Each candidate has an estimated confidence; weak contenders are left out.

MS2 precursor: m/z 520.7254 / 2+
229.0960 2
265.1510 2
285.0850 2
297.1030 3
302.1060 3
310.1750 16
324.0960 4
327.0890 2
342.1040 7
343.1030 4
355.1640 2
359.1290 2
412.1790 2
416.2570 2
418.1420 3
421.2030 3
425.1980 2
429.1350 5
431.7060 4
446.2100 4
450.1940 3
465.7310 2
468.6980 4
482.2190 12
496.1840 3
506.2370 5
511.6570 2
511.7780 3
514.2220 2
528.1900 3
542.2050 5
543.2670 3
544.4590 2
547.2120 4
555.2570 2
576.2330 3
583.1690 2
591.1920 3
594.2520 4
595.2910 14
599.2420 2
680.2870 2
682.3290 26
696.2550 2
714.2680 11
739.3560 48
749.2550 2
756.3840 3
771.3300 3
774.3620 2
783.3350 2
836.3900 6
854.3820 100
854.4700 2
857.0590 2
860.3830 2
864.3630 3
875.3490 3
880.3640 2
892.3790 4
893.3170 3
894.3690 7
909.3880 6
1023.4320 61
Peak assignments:
  310.1750 y2 +YK
  425.1980 y3 +D
  482.2190 y4 +G
  595.2910 y5 +I
  682.3290 y6 +S
  739.3560 y7 +G
  854.3820 y8 +D
  302.1060 b2 +WD
  359.1290 b3 +G
  894.3690 b8
  836.3900 y8-H2O
Best candidate: WDGSIGDYK (0.90)
Modified residues: none; Chemical formula: C47H65N11O16; Theoretical neutral mass: 1039.4611 Da; Share of listed intensity explained: 51%; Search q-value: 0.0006; From protein: ABC transporter domain-containing protein (PDIGIT_LOCUS7084, A0A9W4UFN9); Residues: 598-606; Organism: Periconia digitata

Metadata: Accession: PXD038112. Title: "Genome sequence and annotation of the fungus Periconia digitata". The sample material stems from Periconia digitata. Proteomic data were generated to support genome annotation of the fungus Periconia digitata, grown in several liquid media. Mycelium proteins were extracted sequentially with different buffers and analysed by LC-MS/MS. Sample details: strain: Y3 (CNCM I-4278); material: mycelium. The proteins had been digested by trypsin. Note that the instrument was timsTOF Pro.